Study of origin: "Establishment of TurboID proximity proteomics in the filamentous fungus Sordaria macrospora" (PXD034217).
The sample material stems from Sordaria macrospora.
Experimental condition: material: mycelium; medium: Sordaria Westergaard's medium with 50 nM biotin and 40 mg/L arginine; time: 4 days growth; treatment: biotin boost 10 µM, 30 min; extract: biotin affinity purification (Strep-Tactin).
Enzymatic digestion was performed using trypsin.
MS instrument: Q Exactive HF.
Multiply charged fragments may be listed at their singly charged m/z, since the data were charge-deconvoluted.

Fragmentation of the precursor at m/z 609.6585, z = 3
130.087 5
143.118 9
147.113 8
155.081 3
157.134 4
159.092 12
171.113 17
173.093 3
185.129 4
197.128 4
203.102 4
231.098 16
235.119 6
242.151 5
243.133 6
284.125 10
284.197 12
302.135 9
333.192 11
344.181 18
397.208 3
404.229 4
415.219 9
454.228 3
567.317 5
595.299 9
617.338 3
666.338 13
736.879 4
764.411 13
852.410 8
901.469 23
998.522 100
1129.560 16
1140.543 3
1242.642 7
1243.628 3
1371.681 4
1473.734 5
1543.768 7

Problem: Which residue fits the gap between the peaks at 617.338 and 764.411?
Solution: The gap equals 147.073 and corresponds to phenylalanine (F), which has a residue mass of 147.068.

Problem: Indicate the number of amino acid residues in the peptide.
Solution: 16 residues long.

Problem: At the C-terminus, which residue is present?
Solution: K, that is, lysine.

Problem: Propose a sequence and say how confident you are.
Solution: LGLATELMPHFNVAWK (firm, 99%)

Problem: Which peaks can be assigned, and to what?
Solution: [(998.522, "y8"), (901.469, "y7"), (344.181, "int TEL"), (171.113, "b2"), (1129.560, "y9"), (231.098, "int TE"), (764.411, "y6"), (666.338, "int PHFNVA"), (159.092, "Imm-W"), (284.197, "b3"), (333.192, "y2"), (284.125, "int ATE-H2O"), (143.118, "a2"), (595.299, "int PHFNV"), (415.219, "int LATE"), (302.135, "int ATE"), (147.113, "y1"), (1543.768, "y13"), (1242.642, "y10"), (235.119, "int PH"), (243.133, "int EL"), (567.317, "b6-H2O"), (130.087, "y1-NH3"), (242.151, "int GLA"), (736.879, "y12^2"), (404.229, "y3"), (185.129, "int LA"), (1371.681, "y11"), (157.134, "int LA-CO"), (203.102, "int TE-CO"), (173.093, "int AT"), (155.081, "int AT-H2O"), (617.338, "y5")]

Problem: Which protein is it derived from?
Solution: Biotin carboxylase (SMACR_09567, A0A8S8ZG96), residues 1657 to 1672.